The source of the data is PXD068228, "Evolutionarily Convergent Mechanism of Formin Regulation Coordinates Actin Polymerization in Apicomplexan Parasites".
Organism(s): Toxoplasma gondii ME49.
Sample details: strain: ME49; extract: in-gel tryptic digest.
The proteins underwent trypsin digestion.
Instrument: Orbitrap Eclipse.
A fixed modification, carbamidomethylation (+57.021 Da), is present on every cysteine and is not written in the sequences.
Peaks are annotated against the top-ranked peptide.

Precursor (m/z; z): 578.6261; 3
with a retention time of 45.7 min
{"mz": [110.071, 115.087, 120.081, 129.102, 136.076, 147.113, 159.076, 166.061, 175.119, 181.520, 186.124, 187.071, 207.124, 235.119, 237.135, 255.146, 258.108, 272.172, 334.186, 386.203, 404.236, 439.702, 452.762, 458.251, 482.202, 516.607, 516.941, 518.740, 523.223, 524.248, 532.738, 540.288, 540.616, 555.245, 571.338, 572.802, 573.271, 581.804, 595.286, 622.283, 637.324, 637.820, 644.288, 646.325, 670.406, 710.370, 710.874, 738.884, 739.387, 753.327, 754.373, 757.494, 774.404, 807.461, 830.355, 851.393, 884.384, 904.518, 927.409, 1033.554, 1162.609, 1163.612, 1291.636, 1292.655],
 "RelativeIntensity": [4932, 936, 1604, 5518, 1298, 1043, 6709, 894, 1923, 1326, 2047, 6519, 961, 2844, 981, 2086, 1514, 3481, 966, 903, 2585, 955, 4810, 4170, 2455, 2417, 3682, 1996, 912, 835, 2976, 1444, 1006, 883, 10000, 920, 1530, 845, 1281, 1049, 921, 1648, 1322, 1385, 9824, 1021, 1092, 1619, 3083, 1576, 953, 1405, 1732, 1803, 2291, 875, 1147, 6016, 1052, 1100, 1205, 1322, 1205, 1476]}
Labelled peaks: 175.119 (y1), 272.172 (y2), 458.251 (y3), 571.338 (y4), 670.406 (y5), 807.461 (y6), 404.236 (y6(2+)), 904.518 (y7), 452.762 (y7(2+)), 1033.554 (y8), 1162.609 (y9), 581.804 (y9(2+)), 1291.636 (y10), 646.325 (y10(2+)), 710.370 (y11(2+)), 738.884 (y12(2+)), 774.404 (y13(2+)), 516.607 (y13(3+)), 187.071 (b2), 258.108 (b3), 830.355 (b8), 927.409 (b9), 532.738 (b10(2+)), 255.146 (y2-NH3), 572.802 (y9-H2O(2+)), 637.324 (y10-H2O(2+)), 637.820 (y10-NH3(2+)), 555.245 (b6-NH3), 573.271 (b11-H2O(2+)), 159.076 (a2), 186.124 (GK internal), 207.124 (PH-CO internal), 235.119 (PH internal), 237.135 (HV internal), 334.186 (PHV internal), 386.203 (AGKE internal), 110.071 (imm H), 516.941 (y13(3+) isotope), 710.874 (y11(2+) isotope), 1163.612 (y9 isotope)
Rank 1: DAAGKEEEPHVLWPR (near certain)
Modified residues: none
Chemical formula: C77H116N22O24
Calculated monoisotopic mass: 1732.8533 Da
Error: +1.8 ppm
Backbone bonds with an ion: 13 of 14
Source protein: MIF4G domain-containing protein (TGME49_269180, S8GIM9)
Order not shown by the fragments: D1-A2